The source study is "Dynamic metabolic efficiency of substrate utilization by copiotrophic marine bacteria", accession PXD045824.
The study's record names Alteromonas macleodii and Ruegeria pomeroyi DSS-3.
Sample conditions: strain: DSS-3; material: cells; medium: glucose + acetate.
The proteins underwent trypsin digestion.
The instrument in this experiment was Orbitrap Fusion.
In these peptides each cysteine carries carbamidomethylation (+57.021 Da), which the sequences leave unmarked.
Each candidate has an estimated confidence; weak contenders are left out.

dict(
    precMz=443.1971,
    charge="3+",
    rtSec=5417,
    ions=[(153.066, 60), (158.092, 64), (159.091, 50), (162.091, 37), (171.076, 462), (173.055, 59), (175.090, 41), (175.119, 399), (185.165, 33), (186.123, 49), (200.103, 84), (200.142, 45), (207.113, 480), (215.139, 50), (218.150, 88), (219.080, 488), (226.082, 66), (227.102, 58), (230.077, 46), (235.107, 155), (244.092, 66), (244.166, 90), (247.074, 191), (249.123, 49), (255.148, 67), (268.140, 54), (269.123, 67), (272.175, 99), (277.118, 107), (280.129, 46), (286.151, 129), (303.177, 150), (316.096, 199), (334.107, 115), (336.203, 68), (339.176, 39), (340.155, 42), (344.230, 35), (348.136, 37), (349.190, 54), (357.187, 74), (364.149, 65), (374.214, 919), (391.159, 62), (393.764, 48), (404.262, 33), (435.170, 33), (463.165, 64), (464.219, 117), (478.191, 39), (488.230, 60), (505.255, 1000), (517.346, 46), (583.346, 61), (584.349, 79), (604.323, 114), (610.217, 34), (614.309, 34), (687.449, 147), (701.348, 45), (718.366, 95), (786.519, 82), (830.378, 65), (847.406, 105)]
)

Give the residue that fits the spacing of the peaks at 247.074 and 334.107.
The gap equals 87.033 and corresponds to serine (S), which has a residue mass of 87.032.

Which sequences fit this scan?
DMSFENVMAQR (confidence 99%)

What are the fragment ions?
158.092 y1-17 | 175.119 y1 | 200.103 int AQ | 207.113 int SF-28 | 219.080 a2 | 226.082 int EN-18 | 235.107 int SF | 244.092 int EN | 247.074 b2 | 249.123 int FE-28 | 277.118 int FE | 286.151 y2-17 | 303.177 y2 | 316.096 b3-18 | 334.107 b3 | 357.187 y3-17 | 364.149 int SFE | 374.214 y3 | 391.159 int FEN | 463.165 b4-18 | 478.191 int SFEN | 488.230 y4-17 | 505.255 y4 | 604.323 y5 | 610.217 b5 | 718.366 y6 | 830.378 y7-17 | 847.406 y7

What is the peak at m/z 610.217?
m/z 610.217 represents b5, namely the first 5 residues (DMSFE), charge 1+.

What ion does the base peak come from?
m/z: 505.255 | Ion: y4 | Description: the last 4 residues (MAQR), charge 1+

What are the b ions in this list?
b2, b3 and b5.